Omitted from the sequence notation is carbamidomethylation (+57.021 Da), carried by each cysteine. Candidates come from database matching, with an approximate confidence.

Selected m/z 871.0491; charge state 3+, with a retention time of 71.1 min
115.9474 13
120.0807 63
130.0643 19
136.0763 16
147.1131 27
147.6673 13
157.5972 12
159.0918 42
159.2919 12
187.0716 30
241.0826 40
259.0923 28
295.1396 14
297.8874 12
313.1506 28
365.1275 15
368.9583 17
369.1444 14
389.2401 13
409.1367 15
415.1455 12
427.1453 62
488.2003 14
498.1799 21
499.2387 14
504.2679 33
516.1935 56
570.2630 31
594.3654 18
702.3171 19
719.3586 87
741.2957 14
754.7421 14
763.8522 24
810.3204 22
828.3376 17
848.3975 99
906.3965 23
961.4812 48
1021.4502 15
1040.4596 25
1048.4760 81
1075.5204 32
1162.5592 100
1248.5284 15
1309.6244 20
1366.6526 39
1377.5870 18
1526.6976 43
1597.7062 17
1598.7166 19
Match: EEEGAPGASWACGFSNLESQDLEK (0.99)
Elemental formula: C110H163N29O43S; Calculated monoisotopic mass: 2610.1180 Da; Intensity explained: 78%; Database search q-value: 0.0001; Protein: Tubulin-specific chaperone C (Tbcc, Q8VCN9); Residues: 168-191; Species: Mus musculus; Measured neutral mass: 2610.125 Da; Order not shown by the fragments: E3-A5, P6-A8, S19-Q20, L22-E23
Labelled peaks: y10 1162.5592, y7 848.3975, y6 719.3586, y19++ 1048.4760, imm. F 120.0807, b4-H2O 427.1453, b5 516.1935, y8 961.4812, y13 1526.6976, imm. W 159.0918, b2-H2O 241.0826, y12 1366.6526, y4 504.2679, y9 1075.5204, internal PGASWA 570.2630, internal EG 187.0716, internal PGAS 313.1506, b2 259.0923, y1 147.1131, y13++ 763.8522, b9-H2O 810.3204, b5-H2O 498.1799, y11 1309.6244, y14 isotope 1598.7166, b9 828.3376, y14 1597.7062, internal CGF 365.1275, b8 741.2957, a5 488.2003, y3 389.2401

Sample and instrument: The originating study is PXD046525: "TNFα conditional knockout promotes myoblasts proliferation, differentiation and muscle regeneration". The sample originates from Mus musculus. The digesting enzyme was trypsin. The instrument in this experiment was Orbitrap Exploris 480; ions were fragmented by HCD.